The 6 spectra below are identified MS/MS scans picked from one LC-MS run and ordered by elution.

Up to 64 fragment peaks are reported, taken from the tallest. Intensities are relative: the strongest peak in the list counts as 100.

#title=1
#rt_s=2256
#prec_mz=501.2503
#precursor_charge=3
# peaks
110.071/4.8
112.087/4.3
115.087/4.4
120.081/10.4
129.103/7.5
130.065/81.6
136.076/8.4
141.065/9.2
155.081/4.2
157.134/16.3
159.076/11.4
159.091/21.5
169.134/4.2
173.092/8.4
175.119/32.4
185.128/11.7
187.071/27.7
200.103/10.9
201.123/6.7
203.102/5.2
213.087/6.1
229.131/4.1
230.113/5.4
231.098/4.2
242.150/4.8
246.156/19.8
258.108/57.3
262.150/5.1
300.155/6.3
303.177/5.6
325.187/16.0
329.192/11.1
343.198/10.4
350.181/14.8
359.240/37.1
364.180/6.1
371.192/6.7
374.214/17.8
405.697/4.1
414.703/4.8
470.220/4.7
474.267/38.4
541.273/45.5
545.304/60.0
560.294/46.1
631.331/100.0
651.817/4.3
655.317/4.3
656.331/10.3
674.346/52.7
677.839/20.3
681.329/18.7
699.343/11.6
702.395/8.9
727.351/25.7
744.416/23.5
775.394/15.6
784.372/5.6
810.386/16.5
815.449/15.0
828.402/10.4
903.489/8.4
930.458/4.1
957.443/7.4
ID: ATRPDWTEADIAR
Posterior probability: 99%
Also possible: none in contention
PTMs: none | Calculated mass: 1500.7321 Da | Matched intensity: 46% | Bond coverage: 10 of 12 | Protein: GCN5-related N-acetyltransferase (Pden_1981, A1B3H9) | Location: 43-55 | Protein's organism: Paracoccus denitrificans
Assigned peaks: y(1) = 175.12; y(2) = 246.16; y(3) = 359.24; y(4) = 474.27; y(5) = 545.30; y(6) = 674.35; y(7) = 775.39; b(2) = 173.09; b(3) = 329.19; b(5) = 541.27; b(6) = 727.35; b(6)^2 = 364.18; b(7) = 828.40; b(7)^2 = 414.70; b(8) = 957.44; y(2)-NH3 = 229.13; y(6)-H2O = 656.33; b(2)-H2O = 155.08; b(7)-H2O = 810.39; b(7)-H2O^2 = 405.70; b(8)-H2O^2 = 470.22; b(12)-H2O^2 = 655.32; internal-IA-CO = 157.13; internal-IA = 185.13; internal-TE-CO = 203.10; internal-PD = 213.09; internal-TE = 231.10; internal-ADI = 300.16; imm(R-NH3) = 112.09; imm(W) = 159.09
Apparently also in the isolation window: ADAIAWAQR (2+), giving b(2) = 187.07; b(3) = 258.11; y(2) = 303.18; b(4) = 371.19; y(3) = 374.21; y(4) = 560.29; y(5) = 631.33; b(7) = 699.34; y(6) = 744.42; y(7) = 815.45

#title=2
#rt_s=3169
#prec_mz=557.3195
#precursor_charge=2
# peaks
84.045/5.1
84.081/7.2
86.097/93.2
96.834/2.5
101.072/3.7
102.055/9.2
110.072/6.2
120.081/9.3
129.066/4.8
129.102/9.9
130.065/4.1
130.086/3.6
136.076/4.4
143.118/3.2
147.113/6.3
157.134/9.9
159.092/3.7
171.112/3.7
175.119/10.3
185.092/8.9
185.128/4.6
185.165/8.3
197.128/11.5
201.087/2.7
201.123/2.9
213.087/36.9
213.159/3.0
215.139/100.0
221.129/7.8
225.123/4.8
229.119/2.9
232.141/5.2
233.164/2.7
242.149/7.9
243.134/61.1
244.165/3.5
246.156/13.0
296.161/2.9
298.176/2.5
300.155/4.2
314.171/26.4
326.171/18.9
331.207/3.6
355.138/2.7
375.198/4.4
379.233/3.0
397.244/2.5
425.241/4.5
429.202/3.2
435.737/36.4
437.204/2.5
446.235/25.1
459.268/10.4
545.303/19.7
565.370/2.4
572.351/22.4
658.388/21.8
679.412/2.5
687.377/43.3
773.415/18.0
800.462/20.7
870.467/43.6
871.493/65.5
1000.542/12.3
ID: LEAIDIQVGR
Posterior probability: 90%
Also possible: none in contention
PTMs: none | Calculated mass: 1112.6190 Da | Matched intensity: 59% | Bond coverage: 9 of 9 | Protein: DNA ligase (ligA, A1B9F5) | Location: 351-360 | Protein's organism: Paracoccus denitrificans
Assigned peaks: y(1) = 175.12; y(2) = 232.14; y(3) = 331.21; y(4) = 459.27; y(5) = 572.35; y(6) = 687.38; y(7) = 800.46; y(8) = 871.49; y(9) = 1000.54; b(2) = 243.13; b(3) = 314.17; b(2)-H2O = 225.12; b(3)-H2O = 296.16; a(2) = 215.14; internal-AI-CO = 157.13; internal-AI = 185.13; internal-EA = 201.09; internal-ID-CO = 201.12; internal-ID = 229.12; internal-IQ = 242.15; internal-AID = 300.16; imm(E-H2O) = 84.05; imm(L/I) = 86.10; imm(Q) = 101.07; imm(E) = 102.06
Apparently also in the isolation window: EIPDLVAEAR (2+), giving y(2) = 246.16; y(3) = 375.20; y(4) = 446.24; y(5) = 545.30; y(6) = 658.39; y(7) = 773.42; y(8) = 870.47

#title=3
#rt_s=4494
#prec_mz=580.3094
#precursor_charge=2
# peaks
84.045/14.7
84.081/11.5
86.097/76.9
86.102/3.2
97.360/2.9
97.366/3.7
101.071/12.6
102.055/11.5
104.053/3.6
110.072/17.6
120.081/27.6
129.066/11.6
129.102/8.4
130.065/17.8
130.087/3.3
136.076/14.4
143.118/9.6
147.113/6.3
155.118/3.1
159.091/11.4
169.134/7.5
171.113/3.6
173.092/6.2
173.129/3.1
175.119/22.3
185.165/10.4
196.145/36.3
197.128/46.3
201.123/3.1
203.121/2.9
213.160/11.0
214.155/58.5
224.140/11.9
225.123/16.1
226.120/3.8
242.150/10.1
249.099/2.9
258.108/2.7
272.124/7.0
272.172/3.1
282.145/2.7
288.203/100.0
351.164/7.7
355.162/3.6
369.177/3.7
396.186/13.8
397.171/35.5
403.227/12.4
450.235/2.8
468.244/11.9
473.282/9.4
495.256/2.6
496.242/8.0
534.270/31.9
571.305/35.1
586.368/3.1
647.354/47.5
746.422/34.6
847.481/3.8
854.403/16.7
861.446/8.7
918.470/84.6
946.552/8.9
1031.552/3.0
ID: QIGDVLMDLR
Posterior probability: 99%
Also possible: none in contention
PTMs: none | Calculated mass: 1158.6067 Da | Matched intensity: 68% | Bond coverage: 9 of 9 | Protein: Amino acid/amide ABC transporter ATP-binding protein 1, HAAT family (Pden_0049, A1AY22) | Location: 12-21 | Protein's organism: Paracoccus denitrificans
Assigned peaks: y(1) = 175.12; y(2) = 288.20; y(3) = 403.23; y(4) = 534.27; y(5) = 647.35; y(6) = 746.42; y(7) = 861.45; y(8) = 918.47; y(9) = 1031.55; b(2) = 242.15; b(2)-H2O = 224.14; b(2)-NH3 = 225.12; b(3)-NH3 = 282.15; b(4)-H2O = 396.19; b(4)-NH3 = 397.17; b(5)-H2O = 495.26; b(5)-NH3 = 496.24; b(8)-H2O = 854.40; a(1) = 101.07; a(2) = 214.16; precursor-H2O^2 = 571.31; internal-IG-CO = 143.12; internal-IG = 171.11; internal-VL-CO = 185.17; internal-VL = 213.16; internal-GDV = 272.12; imm(Q-NH3) = 84.05; imm(L/I) = 86.10; imm(M) = 104.05

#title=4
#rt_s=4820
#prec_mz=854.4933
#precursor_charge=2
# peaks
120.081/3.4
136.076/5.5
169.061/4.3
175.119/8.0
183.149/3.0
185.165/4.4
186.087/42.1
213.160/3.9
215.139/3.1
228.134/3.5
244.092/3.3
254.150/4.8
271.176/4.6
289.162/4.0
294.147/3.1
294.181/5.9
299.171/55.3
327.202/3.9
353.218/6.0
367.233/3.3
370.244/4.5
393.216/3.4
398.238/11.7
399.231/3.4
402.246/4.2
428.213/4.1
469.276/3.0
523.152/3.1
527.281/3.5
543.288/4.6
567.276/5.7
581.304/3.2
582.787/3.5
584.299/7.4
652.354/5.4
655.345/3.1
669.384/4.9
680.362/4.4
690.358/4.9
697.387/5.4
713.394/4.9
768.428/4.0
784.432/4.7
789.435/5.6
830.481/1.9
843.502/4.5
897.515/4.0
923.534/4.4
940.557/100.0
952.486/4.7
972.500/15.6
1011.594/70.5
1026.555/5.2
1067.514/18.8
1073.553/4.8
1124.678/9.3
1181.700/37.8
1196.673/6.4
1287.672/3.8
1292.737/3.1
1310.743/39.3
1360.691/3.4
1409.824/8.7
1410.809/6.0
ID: ANLVEGIAPGGTLLLNR
Posterior probability: 99%
Also possible: none in contention
PTMs: none | Calculated mass: 1706.9679 Da | Matched intensity: 71% | Bond coverage: 11 of 16 | Protein: Mur ligase, middle domain protein (Pden_2407, A1B4Q1) | Location: 763-779 | Protein's organism: Paracoccus denitrificans
Assigned peaks: y(1) = 175.12; y(2) = 289.16; y(3) = 402.25; y(8) = 843.50; y(9) = 940.56; y(10) = 1011.59; y(11) = 1124.68; y(12) = 1181.70; y(13) = 1310.74; b(2) = 186.09; b(3) = 299.17; b(4) = 398.24; b(5) = 527.28; b(6) = 584.30; b(7) = 697.39; b(8) = 768.43; y(9)-NH3 = 923.53; y(13)-H2O = 1292.74; b(2)-NH3 = 169.06; b(6)-NH3 = 567.28; b(7)-NH3 = 680.36; a(3) = 271.18; a(4) = 370.24; internal-LV-CO = 185.17; internal-LV = 213.16; internal-TL = 215.14; internal-NL = 228.13; internal-NLV = 327.20
Apparently also in the isolation window: ENVGLGLELAGIPAAER (2+), giving b(2) = 244.09; y(5) = 543.29; y(7) = 713.39; y(8) = 784.43; y(9) = 897.52; y(10) = 1026.56

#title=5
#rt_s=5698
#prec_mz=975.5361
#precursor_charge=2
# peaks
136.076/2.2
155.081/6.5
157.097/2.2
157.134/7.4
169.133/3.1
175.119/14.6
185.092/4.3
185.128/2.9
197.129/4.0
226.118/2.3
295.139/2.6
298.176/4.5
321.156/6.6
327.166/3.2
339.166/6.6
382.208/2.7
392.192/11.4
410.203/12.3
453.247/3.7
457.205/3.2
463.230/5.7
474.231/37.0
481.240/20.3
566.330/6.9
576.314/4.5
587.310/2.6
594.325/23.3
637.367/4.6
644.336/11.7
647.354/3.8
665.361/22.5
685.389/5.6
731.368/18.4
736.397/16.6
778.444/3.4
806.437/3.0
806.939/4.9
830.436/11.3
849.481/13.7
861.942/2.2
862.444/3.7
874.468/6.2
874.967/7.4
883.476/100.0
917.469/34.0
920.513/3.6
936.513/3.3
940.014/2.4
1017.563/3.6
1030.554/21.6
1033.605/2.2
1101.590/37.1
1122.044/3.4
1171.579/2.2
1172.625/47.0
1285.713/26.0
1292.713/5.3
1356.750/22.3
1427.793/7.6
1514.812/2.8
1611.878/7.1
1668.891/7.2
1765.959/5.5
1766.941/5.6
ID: ALPGPSAALAALSVSGLPSDR
Posterior probability: 99%
Also possible: none in contention
PTMs: none | Calculated mass: 1949.0582 Da | Matched intensity: 86% | Bond coverage: 18 of 20 | Protein: Ribosomal RNA small subunit methyltransferase I (rsmI, A1B930) | Location: 135-155 | Protein's organism: Paracoccus denitrificans
Assigned peaks: y(1) = 175.12; y(4) = 474.23; y(5) = 587.31; y(6) = 644.34; y(7) = 731.37; y(8) = 830.44; y(9) = 917.47; y(10) = 1030.55; y(11) = 1101.59; y(12) = 1172.63; y(13) = 1285.71; y(14) = 1356.75; y(15) = 1427.79; y(16) = 1514.81; y(17) = 1611.88; y(17)^2 = 806.44; y(18) = 1668.89; y(19) = 1765.96; y(19)^2 = 883.48; y(20)^2 = 940.01; b(2) = 185.13; b(7) = 594.33; b(8) = 665.36; b(9) = 778.44; b(10) = 849.48; b(11) = 920.51; b(12) = 1033.61; y(4)-NH3 = 457.21; y(19)-H2O^2 = 874.47; y(19)-NH3^2 = 874.97; b(7)-H2O = 576.31; b(8)-H2O = 647.35; a(2) = 157.13; a(7) = 566.33; a(8) = 637.37; internal-PG = 155.08; internal-PS-CO = 157.10; internal-PS = 185.09; internal-LPS = 298.18; internal-PSAA = 327.17; internal-PGPS = 339.17; internal-PGPSA = 410.20; internal-PGPSAA = 481.24; y(17)^2 isotope = 806.94

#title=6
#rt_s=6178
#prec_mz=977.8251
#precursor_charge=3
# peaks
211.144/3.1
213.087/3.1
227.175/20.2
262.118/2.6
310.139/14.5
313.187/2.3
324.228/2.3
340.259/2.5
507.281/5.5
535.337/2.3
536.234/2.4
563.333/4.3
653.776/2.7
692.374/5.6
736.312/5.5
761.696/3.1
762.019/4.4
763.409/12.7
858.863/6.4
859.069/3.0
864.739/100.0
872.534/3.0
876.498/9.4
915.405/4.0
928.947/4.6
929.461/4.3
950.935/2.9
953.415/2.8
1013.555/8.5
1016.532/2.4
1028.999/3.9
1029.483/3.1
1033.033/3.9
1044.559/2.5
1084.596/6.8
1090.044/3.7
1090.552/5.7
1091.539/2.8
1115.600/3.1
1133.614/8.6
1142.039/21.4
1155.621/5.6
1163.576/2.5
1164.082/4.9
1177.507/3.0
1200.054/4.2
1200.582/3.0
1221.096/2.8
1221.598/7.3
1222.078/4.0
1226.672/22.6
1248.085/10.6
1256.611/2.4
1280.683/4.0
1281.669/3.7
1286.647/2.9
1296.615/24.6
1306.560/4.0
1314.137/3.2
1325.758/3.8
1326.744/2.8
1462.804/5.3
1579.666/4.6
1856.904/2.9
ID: LLLPPDPEAEGPSAEEMAAHLAFQLER
Posterior probability: 99%
Also possible: none in contention
PTMs: none | Calculated mass: 2930.4484 Da | Matched intensity: 59% | Bond coverage: 13 of 26 | Protein: Segregation and condensation protein A (Pden_1867, A1B370) | Location: 114-140 | Protein's organism: Paracoccus denitrificans
Assigned peaks: y(5) = 692.37; y(6) = 763.41; y(7) = 876.50; y(8) = 1013.56; y(8)^2 = 507.28; y(9) = 1084.60; y(10) = 1155.62; y(11) = 1286.65; y(17) = 1856.90; y(17)^2 = 928.95; y(19)^2 = 1029.00; y(21)^2 = 1142.04; y(23)^2 = 1248.09; y(24)^2 = 1296.62; y(24)^3 = 864.74; b(2) = 227.18; b(3) = 340.26; internal-PPD = 310.14; internal-LLP = 324.23; internal-PPDPE = 536.23

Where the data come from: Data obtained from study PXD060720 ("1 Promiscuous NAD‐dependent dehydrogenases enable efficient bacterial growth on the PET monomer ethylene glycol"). The biological material was derived from Paracoccus denitrificans SD1. Conditions of this sample: material: cells. The peptides come from proteins digested with trypsin. Spectra were recorded on Orbitrap Exploris 480 using HCD fragmentation.